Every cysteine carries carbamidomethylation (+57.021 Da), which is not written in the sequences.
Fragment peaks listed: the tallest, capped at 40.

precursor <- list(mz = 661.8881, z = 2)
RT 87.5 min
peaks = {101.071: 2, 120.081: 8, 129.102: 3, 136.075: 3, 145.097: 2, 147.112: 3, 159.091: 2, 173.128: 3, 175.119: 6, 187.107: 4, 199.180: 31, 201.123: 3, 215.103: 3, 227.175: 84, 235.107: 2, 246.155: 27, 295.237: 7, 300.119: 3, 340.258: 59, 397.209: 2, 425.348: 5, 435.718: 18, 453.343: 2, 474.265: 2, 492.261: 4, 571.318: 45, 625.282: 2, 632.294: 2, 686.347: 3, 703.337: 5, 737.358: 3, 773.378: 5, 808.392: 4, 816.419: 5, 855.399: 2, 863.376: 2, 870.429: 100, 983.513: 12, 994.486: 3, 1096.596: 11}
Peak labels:
| m/z | ion |
|---|---|
| 175.119 | y1 +R |
| 246.155 | y2 +A |
| 474.265 | y4 +LD |
| 571.318 | y5 +P |
| 686.347 | y6 +D |
| 773.378 | y7 +S |
| 870.429 | y8 +P |
| 435.718 | y8²⁺ |
| 983.513 | y9 +L |
| 492.261 | y9²⁺ |
| 1096.596 | y10 +L |
| 227.175 | b2 +LL |
| 340.258 | b3 +L |
| 453.343 | b4 +L |
| 199.180 | a2 |
| 425.348 | a4 |
| 300.119 | internal PSD |
| 397.209 | internal PLDA |
| 625.282 | internal PSDPLD |
Likeliest peptide: LLLLPSDPLDAR, 99%
Chemical formula: C60H103N15O18 | Theoretical neutral mass: 1321.7606 Da | Bond coverage: 9 of 11 | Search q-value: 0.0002 | Residues the ladder does not order: L9-D10

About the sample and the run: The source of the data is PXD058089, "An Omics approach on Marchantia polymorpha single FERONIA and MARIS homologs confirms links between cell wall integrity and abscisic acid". Organism(s): Marchantia polymorpha. Conditions of this sample: run type: fraction series; material: thallus with rhizoids; pooled conditions: Tak-1, Tak-2, Mpfer-1, Mpmri-1; extract: strong cation exchange fractionation; fraction: SCX fraction 5. Digested with trypsin. How were the spectra acquired? On Q Exactive Plus, using HCD.